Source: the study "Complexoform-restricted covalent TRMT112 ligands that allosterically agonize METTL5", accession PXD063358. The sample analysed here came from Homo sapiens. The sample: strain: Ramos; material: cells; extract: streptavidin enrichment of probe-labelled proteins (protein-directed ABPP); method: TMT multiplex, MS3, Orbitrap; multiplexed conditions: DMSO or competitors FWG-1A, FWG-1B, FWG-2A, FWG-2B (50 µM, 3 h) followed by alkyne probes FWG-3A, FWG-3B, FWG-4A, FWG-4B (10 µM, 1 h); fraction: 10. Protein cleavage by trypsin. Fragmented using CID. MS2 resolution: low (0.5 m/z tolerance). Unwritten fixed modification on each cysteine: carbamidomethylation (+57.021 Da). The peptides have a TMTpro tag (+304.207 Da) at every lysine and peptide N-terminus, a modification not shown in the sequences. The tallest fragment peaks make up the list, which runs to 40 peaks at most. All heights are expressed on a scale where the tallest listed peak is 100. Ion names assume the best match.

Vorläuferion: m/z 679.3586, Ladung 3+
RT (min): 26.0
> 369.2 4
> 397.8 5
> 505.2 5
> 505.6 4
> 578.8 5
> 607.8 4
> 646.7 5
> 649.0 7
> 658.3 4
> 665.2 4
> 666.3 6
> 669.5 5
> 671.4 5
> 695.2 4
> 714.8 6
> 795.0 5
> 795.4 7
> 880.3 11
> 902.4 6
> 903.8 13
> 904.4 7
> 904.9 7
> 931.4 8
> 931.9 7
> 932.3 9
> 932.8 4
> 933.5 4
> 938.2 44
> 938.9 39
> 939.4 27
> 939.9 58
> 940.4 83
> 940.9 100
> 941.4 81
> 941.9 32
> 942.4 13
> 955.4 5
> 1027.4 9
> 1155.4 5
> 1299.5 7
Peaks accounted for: 369.2 (b1²⁺), 397.8 (b2²⁺), 671.4 (b7²⁺), 695.2 (y5), 714.8 (b8²⁺), 795.0 (b9²⁺), 880.3 (y7), 931.4 (b11²⁺), 1027.4 (y8), 1155.4 (y9), 1299.5 (y11)
Match: KGSQFGQSCCLR
Probability correct: 90%
Mods: only the fixed ones; Formula: C73[13C]14H144N22[15N]4O25S2; Error: -2.4 ppm; Intensity explained: 10%; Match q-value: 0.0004; From protein: Bifunctional glutamate/proline--tRNA ligase (EPRS1, P07814); Position in protein: 328-339; Taxon: Homo sapiens; Neutral mass: 2035.054 Da